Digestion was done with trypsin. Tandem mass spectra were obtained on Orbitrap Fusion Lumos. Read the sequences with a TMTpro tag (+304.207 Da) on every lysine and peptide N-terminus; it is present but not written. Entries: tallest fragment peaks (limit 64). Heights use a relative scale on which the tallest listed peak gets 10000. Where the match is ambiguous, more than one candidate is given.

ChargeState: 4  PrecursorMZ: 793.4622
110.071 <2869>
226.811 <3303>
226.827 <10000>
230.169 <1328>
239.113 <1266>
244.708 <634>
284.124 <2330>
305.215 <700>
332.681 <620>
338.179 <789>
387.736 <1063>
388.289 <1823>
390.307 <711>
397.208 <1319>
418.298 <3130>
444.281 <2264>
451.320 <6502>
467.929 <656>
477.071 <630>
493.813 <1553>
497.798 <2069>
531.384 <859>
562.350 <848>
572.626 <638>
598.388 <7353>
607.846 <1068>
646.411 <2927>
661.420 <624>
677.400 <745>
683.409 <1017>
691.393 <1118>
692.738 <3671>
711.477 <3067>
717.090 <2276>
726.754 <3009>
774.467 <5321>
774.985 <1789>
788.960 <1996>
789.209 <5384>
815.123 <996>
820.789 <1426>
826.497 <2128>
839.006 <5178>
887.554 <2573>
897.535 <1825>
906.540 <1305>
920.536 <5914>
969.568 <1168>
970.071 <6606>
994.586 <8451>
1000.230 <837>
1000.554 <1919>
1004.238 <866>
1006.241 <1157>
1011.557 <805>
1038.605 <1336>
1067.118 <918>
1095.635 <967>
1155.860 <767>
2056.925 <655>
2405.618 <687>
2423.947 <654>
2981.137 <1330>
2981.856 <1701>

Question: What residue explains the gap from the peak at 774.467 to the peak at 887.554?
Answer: Gap 113.087: leucine or isoleucine (L/I), residue mass 113.084.

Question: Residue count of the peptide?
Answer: Length: 19 residues.

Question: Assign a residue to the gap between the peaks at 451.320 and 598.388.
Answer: That is a gap of 147.068, so it matches phenylalanine (F) (residue mass 147.068).

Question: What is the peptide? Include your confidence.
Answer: IIDQLVEKEYVHTPADLFK, almost certain

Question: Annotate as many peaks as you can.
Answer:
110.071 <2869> imm. H
226.811 <3303> ?
226.827 <10000> ?
230.169 <1328> ?
239.113 <1266> HT internal
244.708 <634> ?
284.124 <2330> PAD internal
305.215 <700> whole tag
332.681 <620> ?
338.179 <789> ?
387.736 <1063> ?
388.289 <1823> ?
390.307 <711> a1
397.208 <1319> PADL internal
418.298 <3130> b1
444.281 <2264> ?
451.320 <6502> y1
467.929 <656> ?
477.071 <630> ?
493.813 <1553> ?
497.798 <2069> y6++
531.384 <859> b2
562.350 <848> EK internal
572.626 <638> ?
598.388 <7353> y2
607.846 <1068> y8-H2O++
646.411 <2927> b3
661.420 <624> VEK internal
677.400 <745> ?
683.409 <1017> ?
691.393 <1118> EKE internal
692.738 <3671> b12+++
711.477 <3067> y3
717.090 <2276> ?
726.754 <3009> ?
774.467 <5321> b4
774.985 <1789> ?
788.960 <1996> p-H2O++++
789.209 <5384> p-NH3++++
815.123 <996> ?
820.789 <1426> b16+++
826.497 <2128> y4
839.006 <5178> b9++
887.554 <2573> b5
897.535 <1825> y5
906.540 <1305> ?
920.536 <5914> b10++
969.568 <1168> ?
970.071 <6606> b11++
994.586 <8451> y6
1000.230 <837> ?
1000.554 <1919> ?
1004.238 <866> ?
1006.241 <1157> ?
1011.557 <805> ?
1038.605 <1336> b12++
1067.118 <918> ?
1095.635 <967> y7
1155.860 <767> ?
2056.925 <655> ?
2405.618 <687> ?
2423.947 <654> ?
2981.137 <1330> ?
2981.856 <1701> ?

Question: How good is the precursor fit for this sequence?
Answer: The deviation from the calculated m/z of 793.4625 is -0.4 ppm.

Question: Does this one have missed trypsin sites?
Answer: Cleavage did not occur after K8; the total is 1.

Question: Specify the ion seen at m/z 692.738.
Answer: The signal at m/z 692.738 corresponds to b12+++, namely the first 12 residues (IIDQLVEKEYVH), charge 3+.

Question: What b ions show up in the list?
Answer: b1, b2, b3, b4, b5, b9, b10, b11, b12 and b16.